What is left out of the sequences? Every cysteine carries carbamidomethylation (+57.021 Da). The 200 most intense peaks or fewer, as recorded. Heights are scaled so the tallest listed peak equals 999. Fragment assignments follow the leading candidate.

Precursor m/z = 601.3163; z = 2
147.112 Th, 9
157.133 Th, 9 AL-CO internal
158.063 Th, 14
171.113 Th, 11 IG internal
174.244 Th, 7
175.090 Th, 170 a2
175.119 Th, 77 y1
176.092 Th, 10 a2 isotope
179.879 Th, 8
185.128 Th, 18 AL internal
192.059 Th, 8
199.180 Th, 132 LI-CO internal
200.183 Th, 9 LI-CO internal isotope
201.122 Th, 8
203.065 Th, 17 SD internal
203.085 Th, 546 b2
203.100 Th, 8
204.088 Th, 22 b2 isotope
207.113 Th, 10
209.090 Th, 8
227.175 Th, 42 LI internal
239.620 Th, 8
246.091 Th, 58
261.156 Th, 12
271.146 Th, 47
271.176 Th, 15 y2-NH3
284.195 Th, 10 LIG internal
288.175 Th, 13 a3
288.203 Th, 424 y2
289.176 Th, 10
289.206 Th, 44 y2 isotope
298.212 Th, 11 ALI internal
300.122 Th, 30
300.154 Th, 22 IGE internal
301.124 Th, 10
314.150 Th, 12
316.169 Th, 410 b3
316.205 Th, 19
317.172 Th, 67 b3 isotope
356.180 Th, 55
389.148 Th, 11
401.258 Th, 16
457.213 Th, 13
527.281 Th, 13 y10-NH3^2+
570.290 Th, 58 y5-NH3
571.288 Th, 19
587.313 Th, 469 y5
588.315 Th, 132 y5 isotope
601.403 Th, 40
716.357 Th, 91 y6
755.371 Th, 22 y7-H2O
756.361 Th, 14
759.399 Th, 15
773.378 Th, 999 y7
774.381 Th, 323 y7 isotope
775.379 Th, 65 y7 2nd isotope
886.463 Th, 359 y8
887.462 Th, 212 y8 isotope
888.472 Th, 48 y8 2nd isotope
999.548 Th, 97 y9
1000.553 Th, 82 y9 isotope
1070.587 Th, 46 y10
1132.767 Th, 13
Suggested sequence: MALIGEPSDLR - secure, 99%
Chemical formula: C51H88N14O17S
Mass error: +0.7 ppm
Share of listed intensity explained: 91%
Bond coverage: 8 of 10
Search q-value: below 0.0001
Protein match: Succinyl-diaminopimelate desuccinylase (dapE, Q6MRF8)
Residues: 161-171
Organism: Bdellovibrio bacteriovorus
Measured neutral mass: 1200.618 Da

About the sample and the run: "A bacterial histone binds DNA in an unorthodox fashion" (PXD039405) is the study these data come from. The sample: organism: Bdellovibrio bacteriovorus; material: cells; extract: whole cell extract; method: Q Exactive, HCD, 120 min gradient. The digestion used trypsin. Fragmentation by HCD.